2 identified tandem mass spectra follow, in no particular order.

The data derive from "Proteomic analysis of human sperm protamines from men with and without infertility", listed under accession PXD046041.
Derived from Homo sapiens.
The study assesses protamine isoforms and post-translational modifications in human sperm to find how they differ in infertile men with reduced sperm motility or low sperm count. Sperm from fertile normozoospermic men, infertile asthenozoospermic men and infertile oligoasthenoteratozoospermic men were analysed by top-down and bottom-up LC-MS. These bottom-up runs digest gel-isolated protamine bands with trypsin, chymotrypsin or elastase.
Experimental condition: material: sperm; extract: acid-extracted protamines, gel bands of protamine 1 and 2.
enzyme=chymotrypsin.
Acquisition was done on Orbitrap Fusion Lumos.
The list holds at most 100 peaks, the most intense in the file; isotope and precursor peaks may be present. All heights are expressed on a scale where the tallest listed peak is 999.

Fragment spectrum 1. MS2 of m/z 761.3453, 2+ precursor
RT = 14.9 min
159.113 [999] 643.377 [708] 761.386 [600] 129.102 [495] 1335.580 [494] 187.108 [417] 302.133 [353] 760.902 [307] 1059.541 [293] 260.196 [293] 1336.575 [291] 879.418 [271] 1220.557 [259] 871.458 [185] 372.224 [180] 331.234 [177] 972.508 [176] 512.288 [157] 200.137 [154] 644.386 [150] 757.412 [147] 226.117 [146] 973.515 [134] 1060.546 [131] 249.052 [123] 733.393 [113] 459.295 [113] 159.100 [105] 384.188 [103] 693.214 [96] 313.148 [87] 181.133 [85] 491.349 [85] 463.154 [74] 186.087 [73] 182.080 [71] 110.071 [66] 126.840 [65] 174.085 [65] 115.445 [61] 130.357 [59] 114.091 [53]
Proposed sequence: SVDC[+58.0055]STNNPSQAKL (99%)
Peak annotations: 114.091 y1-H2O+; 159.113 a2+; 187.108 b2+; 200.137 internal-AK; 249.052 internal-C[+58.0055]S; 260.196 y2+; 302.133 b3+; 313.148 internal-PSQ; 331.234 y3+; 384.188 internal-PSQA; 459.295 y4+; 463.154 b4+; 643.377 y6+; 644.386 y6+ isotope; 757.412 y7+; 871.458 y8+; 972.508 y9+; 973.515 y9+ isotope; 1059.541 y10+; 1060.546 y10+ isotope; 1220.557 y11+; 1335.580 y12+; 1336.575 y12+ isotope

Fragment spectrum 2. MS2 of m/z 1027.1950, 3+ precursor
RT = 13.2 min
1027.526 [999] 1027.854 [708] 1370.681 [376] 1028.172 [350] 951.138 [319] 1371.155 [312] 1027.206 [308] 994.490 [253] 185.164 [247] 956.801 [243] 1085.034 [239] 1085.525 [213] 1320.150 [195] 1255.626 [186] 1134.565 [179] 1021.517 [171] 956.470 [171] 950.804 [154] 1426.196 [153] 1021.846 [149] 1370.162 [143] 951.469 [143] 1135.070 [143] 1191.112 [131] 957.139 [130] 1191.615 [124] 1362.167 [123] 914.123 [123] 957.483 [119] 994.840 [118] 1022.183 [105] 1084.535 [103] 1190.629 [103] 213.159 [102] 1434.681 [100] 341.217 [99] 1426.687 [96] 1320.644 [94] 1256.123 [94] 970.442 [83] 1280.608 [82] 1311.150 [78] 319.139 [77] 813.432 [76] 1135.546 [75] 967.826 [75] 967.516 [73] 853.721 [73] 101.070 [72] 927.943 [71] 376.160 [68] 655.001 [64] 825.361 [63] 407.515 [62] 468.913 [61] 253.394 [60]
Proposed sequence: VLQTEELVANKQQRETKNSHQNKGHY (90%)
Peak annotations: 101.070 immonium Q; 185.164 a2+; 213.159 b2+; 319.139 y2+; 341.217 b3+; 376.160 y3+; 813.432 b7+; 927.943 y15++; 956.470 y24+++; 956.801 y24+++ isotope; 957.139 y24+++ 2nd isotope; 970.442 y8+; 1021.517 precursor-NH3+++; 1021.846 precursor-NH3+++ isotope; 1022.183 precursor-NH3+++ 2nd isotope; 1084.535 y18++; 1085.034 y18++ isotope; 1311.150 y22-NH3++